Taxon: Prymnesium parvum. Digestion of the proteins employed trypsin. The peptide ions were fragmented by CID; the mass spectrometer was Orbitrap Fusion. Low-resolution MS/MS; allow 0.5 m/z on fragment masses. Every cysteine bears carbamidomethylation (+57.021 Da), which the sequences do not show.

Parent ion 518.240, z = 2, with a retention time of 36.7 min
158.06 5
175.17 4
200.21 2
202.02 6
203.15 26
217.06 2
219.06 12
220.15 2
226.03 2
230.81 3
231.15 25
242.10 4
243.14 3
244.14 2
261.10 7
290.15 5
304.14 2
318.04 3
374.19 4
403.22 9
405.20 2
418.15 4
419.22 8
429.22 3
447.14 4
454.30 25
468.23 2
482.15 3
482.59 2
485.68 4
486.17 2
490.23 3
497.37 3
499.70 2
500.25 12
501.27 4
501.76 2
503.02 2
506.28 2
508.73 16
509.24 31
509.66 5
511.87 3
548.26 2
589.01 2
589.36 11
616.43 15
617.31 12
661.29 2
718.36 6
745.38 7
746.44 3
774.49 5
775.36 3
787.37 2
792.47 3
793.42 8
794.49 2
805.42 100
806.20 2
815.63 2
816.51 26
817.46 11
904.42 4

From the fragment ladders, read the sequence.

The precursor m/z of 518.240 at charge 2+ translates to a neutral mass of 1034.465 Da.

With water plus a proton (19.018) as the starting point, the y ladder from the C-terminus reads:
y1 175.17: +156.15 = R
y2 304.14: +128.97 = E
y3 403.22: +99.08 = V
y? 589.36: +186.14 = possibly W, or A + D, or E + G, or S + V
y? 718.36: +129.00 = E
y? 805.42: +87.06 = S
y? 904.42: +99.00 = V
The gap from the last y ion to the whole peptide (MH+) is 131.05, which corresponds to M

b series from the N-terminal end, starting value H+ (1.007):
b2 231.15: +230.14 = possibly D + D, or E + T, or M + V
b4 447.14: +215.99 = possibly D + T, or E + S

Result: MVSE[186.14]VER, incomplete where a mass is shown.

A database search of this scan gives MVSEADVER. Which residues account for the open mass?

186.14 Da is AD, whose residues add up to 186.064.
The whole peptide comes to 1034.470 Da, against 1034.465 measured.

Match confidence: very high
Peak annotations: y(1) 175.17 | a(2) 203.15 | b(2) 231.15 | a(3) 290.15 | y(2) 304.14 | y(3) 403.22 | a(4) 419.22 | b(4)-H2O 429.22 | b(4) 447.14 | a(5) 490.23 | b(5)-H2O or y(4)-H2O 500.25 | p-H2O++ 509.24 | y(5) 589.36 | y(6) 718.36 | y(7)-H2O 787.37 | y(7) 805.42 | y(8) 904.42